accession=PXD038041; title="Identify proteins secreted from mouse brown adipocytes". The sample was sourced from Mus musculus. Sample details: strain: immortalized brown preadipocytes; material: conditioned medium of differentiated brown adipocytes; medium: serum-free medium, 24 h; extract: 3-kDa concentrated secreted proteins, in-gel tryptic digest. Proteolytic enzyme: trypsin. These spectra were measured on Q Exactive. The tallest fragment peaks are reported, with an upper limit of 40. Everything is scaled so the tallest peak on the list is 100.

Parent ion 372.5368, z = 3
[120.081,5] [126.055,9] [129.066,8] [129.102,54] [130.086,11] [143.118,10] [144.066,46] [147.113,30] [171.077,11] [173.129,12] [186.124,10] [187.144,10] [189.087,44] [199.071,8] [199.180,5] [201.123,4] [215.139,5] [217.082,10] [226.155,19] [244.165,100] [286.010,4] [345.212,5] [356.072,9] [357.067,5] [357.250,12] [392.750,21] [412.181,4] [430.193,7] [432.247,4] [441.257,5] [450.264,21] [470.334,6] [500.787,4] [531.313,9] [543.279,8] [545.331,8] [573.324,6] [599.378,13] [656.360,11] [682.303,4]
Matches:
- DTDGKELLPK [very strong]
Elemental formula: C48H82N12O18
Calculated mass: 1114.5870 Da
Bonds covered: 8 of 9
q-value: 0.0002
Protein match: 6-phosphogluconate dehydrogenase, decarboxylating (Pgd, Q9DCD0)
Location: 244-253
Protein's organism: Mus musculus
Measured neutral mass: 1114.589 Da
Residues the ladder does not order: G4-K5
Fragment annotation: 244.165 (y2), 129.102 (y1-H2O), 189.087 (a2), 147.113 (y1), 450.264 (y8++), 392.750 (y7++), 226.155 (y2-H2O), 599.378 (y5), 357.250 (y3), 130.086 (y1-NH3), 217.082 (b2), 186.124 (int(GK)), 199.071 (b2-H2O), 430.193 (int(DGKE)), 470.334 (y4), 441.257 (y8-H2O++), 500.787 (y9++)